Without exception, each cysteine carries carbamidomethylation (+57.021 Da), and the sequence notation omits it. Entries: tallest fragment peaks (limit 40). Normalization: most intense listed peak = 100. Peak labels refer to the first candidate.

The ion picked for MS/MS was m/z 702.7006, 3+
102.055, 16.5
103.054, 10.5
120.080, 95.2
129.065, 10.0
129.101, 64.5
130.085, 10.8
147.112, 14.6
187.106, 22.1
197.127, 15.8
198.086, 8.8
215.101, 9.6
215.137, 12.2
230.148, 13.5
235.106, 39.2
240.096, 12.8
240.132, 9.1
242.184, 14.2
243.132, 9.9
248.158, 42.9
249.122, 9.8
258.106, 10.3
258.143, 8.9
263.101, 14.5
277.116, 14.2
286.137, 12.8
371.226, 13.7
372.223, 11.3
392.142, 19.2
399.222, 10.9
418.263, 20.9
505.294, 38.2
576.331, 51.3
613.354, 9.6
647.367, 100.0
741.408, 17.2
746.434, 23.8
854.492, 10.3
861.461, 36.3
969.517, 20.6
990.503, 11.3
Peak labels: 147.112 y1 +K, 248.158 y2 +T, 418.263 y4 +GL, 505.294 y5 +S, 576.331 y6 +A, 647.367 y7 +A, 746.434 y8 +V, 861.461 y9 +D, 990.503 y10 +E, 242.184 b2 +LK, 371.226 b3 +E, 613.354 b5 +LE, 741.408 b6 +Q, 854.492 b7 +I, 969.517 b8 +D, 129.101 y1-H2O, 130.085 y1-NH3, 230.148 y2-H2O, 187.106 int DV-CO, 197.127 int LT-H2O, 215.101 int DV, 215.137 int LT, 235.106 int DF-CO, 240.096 int EQ-H2O, 240.132 int KE-H2O, 243.132 int EL, 249.122 int FE-CO, 258.106 int EQ, 258.143 int KE, 263.101 int DF, 277.116 int FE, 286.137 int DVA, 392.142 int DFE, 102.055 immonium E, 120.080 immonium F
Putative peptide: LKELEQIDFEDVAASGLTK
P(correct): 99%
Formula: C93H152N22O33
Calculated monoisotopic mass: 2105.0892 Da
Error: -4.4 ppm
Matched intensity: 94%
Bonds covered: 15 of 18
From protein: Small ribosomal subunit protein uS2 (rpsB, O31212)
Taxon: Streptomyces coelicolor
Order not fixed by the main ion series: L1-K2, L4-E5, G16-L17

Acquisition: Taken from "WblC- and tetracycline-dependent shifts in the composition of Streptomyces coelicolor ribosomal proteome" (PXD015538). Origin (species): Streptomyces coelicolor A3(2). Peptides were generated by digestion with trypsin. MS/MS on Q Exactive, fragmentation by HCD.